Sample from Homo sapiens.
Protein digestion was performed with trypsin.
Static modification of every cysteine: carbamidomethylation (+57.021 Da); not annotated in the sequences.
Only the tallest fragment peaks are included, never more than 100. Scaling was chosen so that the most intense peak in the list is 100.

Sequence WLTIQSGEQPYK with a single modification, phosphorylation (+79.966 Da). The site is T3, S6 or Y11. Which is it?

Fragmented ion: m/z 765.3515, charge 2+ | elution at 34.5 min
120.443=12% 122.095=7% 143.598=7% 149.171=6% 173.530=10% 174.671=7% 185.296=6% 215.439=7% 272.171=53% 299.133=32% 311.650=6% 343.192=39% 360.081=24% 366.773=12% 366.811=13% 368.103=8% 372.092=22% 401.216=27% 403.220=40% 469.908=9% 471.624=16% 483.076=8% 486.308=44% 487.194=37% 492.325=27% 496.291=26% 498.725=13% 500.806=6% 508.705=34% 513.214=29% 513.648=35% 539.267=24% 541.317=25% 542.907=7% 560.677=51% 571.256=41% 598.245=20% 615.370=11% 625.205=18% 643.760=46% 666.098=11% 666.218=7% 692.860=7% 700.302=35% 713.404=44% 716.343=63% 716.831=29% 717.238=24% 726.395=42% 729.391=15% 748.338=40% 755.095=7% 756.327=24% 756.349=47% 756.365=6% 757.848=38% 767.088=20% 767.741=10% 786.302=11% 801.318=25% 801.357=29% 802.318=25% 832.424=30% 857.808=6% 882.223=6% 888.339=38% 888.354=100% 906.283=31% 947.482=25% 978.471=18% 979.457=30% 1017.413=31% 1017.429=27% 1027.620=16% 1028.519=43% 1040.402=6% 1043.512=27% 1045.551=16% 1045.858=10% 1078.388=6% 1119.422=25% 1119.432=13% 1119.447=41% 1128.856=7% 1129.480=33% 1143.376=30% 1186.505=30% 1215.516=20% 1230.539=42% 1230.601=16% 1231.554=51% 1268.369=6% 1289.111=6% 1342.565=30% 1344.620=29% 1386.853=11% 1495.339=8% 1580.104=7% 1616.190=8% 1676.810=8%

Fits Y11, not S6: y3 at 487.194, y6 at 801.318 and b9 at 1043.512. The site that agrees with y3 at 487.194, y8 2+ at 508.705 and y7 at 888.354 is Y11 and not T3. It sits on Y11: WLTIQSGEQPY(+79.97)K.

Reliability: 90%
Ion assignments: y3 = 487.194, y6 = 801.318, y7 = 888.354, y8 2+ = 508.705, y9 = 1129.480, y10 = 1230.539, b3 = 401.216, b6 = 729.391, b9 = 1043.512, b4-H2O = 496.291, a2 = 272.171, parent-H2O 2+ = 756.349, y6 M+1 = 802.318